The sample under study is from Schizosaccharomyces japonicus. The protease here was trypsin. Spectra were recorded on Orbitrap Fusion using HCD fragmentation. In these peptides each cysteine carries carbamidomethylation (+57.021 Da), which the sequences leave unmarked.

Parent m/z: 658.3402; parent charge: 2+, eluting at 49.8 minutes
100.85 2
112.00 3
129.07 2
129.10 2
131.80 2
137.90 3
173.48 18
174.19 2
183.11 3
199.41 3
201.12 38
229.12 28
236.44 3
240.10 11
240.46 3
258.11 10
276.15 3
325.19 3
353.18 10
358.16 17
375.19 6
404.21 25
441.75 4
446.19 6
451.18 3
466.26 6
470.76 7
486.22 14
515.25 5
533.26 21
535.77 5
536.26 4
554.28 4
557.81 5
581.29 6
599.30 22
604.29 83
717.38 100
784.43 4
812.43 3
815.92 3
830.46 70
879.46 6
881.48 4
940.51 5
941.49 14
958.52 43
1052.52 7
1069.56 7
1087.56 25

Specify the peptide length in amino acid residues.
It has 12 residues.

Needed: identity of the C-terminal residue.
K (lysine).

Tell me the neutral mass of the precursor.
From (m/z − 1.00728) × 2 we get 1314.666 Da.

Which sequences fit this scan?
DLEQLIAEGAEK
Probability: 99%
Next best: none

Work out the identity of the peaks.
int(GA) = 129.07, y1-H2O = 129.10, a2 = 201.12, b2 = 229.12, int(EQ-H2O) = 240.10, int(EQ) = 258.11, y2 = 276.15, b3 = 358.16, y4 = 404.21, y9-H2O++ = 470.76, b4 = 486.22, y5-H2O = 515.25, y5 = 533.26, y10-NH3++ = 535.77, b5-H2O = 581.29, b5 = 599.30, y6 = 604.29, y7 = 717.38, y8 = 830.46, y9-H2O = 940.51, y9-NH3 = 941.49, y9 = 958.52, y10-H2O = 1069.56, y10 = 1087.56

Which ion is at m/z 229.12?
m/z 229.12: b2, the first 2 residues (DL), charge 1+.

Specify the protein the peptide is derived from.
60S acidic ribosomal protein P2-alpha (rpp203, B6K1E5), residues 50 to 61.

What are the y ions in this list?
y2, y4, y5, y6, y7, y8, y9 and y10.

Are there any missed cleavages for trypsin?
None were missed.